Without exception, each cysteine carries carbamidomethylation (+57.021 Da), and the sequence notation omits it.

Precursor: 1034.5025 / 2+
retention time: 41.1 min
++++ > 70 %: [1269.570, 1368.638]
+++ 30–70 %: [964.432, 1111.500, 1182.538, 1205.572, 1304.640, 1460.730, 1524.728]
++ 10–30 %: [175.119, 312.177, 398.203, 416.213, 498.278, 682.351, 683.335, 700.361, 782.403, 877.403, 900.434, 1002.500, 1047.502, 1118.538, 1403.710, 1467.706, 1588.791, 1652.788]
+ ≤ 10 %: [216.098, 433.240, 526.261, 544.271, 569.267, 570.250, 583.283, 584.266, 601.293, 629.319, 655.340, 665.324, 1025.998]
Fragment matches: 175.119 y1, 216.098 internal NT, 312.177 y2, 398.203 b4-H2O, 416.213 b4, 498.278 y4, 526.261 b5-H2O, 544.271 b5, 583.283 b6-H2O, 584.266 b6-NH3, 601.293 b6, 629.319 y5, 682.351 b7-H2O, 683.335 b7-NH3, 700.361 b7, 782.403 b8-NH3, 877.403 y7, 900.434 y8-CH4SO, 964.432 y8, 1002.500 p-CH4SO++, 1047.502 y9-CH4SO, 1111.500 y9, 1118.538 y10-CH4SO, 1182.538 y10, 1205.572 y11-CH4SO, 1269.570 y11, 1304.640 y12-CH4SO, 1368.638 y12, 1403.710 y13-CH4SO, 1460.730 y14-CH4SO, 1467.706 y13, 1524.728 y14, 1588.791 y15-CH4SO, 1652.788 y15
Peptide call: LSNTQGVVSAFSTM[+15.9949]MSVHR (probable); else LSNTQGVVSAFSTMM[+15.9949]SVHR (outside chance)
The fragments leave the site open.
Monoisotopic mass: 2066.9877 Da; Share of listed intensity explained: 95%; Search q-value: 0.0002; Organism: Homo sapiens; Precursor neutral mass: 2066.990 Da

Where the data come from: The sample material stems from Homo sapiens. Recorded for this sample: material: right atrium biopsy; clinical group: mitral valve regurgitation; fraction: 6. Proteins were cut into peptides with trypsin. The spectra come from Q Exactive, and fragmentation was by HCD.